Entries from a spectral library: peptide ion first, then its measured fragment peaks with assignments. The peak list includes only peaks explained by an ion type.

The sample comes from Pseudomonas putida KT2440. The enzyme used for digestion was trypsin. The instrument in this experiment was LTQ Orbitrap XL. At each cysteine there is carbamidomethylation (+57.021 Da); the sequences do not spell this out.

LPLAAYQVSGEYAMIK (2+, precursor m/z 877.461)
211.1431, 100 b2
282.1805, 71 internal-PLA
898.4270, 57 y8
1288.6188, 55 y11
353.2179, 51 internal-PLAA
183.1481, 48 a2
997.4929, 41 y9
1359.6633, 40 y12
395.2623, 37 b4
136.0750, 34 immonium Y
1430.6923, 29 y13
324.2287, 25 b3
466.3009, 24 b5
1125.5559, 22 y10
147.1118, 13 y1
1107.5555, 13 y10-H2O
811.3922, 6 y7
260.1964, 6 y2
1543.7600, 6 y14
Assignment confidence: 0.99